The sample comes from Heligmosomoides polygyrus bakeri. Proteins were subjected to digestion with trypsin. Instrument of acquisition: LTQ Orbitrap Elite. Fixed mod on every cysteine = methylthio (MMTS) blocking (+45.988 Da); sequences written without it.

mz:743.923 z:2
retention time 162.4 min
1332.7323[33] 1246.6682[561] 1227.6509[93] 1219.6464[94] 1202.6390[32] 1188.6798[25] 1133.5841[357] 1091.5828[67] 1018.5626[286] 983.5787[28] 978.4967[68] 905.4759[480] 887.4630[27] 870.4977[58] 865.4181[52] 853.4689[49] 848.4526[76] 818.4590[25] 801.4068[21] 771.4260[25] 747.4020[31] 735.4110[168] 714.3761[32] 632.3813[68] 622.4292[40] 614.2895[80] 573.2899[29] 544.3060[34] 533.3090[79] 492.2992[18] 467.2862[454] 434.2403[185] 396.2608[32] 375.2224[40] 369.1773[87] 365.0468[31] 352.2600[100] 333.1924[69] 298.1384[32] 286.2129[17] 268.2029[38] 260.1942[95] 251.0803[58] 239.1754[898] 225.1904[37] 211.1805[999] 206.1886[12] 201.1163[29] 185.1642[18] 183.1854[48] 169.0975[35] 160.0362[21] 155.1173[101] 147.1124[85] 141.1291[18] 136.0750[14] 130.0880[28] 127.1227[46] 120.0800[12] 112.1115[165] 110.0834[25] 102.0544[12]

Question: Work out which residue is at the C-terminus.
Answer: It is lysine (K).

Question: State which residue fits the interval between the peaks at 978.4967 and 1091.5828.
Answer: With a residue mass of 113.0841, leucine or isoleucine (L/I) matches the gap of 113.0861.

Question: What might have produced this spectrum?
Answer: (+26.02)-KLQIICVIEDLK [high]

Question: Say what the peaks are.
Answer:
102.0544  Imm-E
127.1227  a1
130.0880  y1-NH3
147.1124  y1
155.1173  b1
260.1942  y2
268.2029  b2
375.2224  y3
396.2608  b3
492.2992  b8++
622.4292  b5
735.4110  p-NH3++
771.4260  b6
853.4689  b7-NH3
865.4181  y7
870.4977  b7
978.4967  y8
983.5787  b8
1091.5828  y9
1219.6464  y10
1227.6509  b10
1332.7323  y11

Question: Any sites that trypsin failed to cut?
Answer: Yes: after K1 (1 in all).

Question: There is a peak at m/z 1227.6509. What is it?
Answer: Ion: b10. m/z: 1227.6509. Corresponds to the first 10 residues (KLQIICVIED), charge 1+.